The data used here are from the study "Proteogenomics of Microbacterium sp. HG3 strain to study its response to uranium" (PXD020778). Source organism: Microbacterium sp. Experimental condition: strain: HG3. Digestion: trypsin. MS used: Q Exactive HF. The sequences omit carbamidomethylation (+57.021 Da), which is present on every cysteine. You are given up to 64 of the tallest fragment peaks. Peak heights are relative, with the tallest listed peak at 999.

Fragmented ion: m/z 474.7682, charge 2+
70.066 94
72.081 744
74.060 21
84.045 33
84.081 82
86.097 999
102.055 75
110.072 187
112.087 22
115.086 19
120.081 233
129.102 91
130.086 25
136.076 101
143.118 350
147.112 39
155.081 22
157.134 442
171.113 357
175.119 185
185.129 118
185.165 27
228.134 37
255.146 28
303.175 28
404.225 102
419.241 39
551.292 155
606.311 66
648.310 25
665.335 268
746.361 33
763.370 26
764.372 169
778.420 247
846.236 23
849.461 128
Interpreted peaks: 175.119 y1+, 303.175 y2+, 404.225 y3+, 551.292 y4+, 665.335 y5+, 778.420 y6+, 849.461 y7+, 171.113 b2+, 648.310 y5-NH3+, 143.118 a2+, 157.134 int AL-CO, 185.129 int AL, 228.134 int LN, 72.081 imm V, 74.060 imm T, 84.045 imm Q-NH3, 86.097 imm L/I, 112.087 imm R-NH3, 120.081 imm F
Assignment: VALNFTQR - 0.99
Modifications: none
Explained intensity: 80%
Bonds covered: 7 of 7
Residues the ladder does not order: none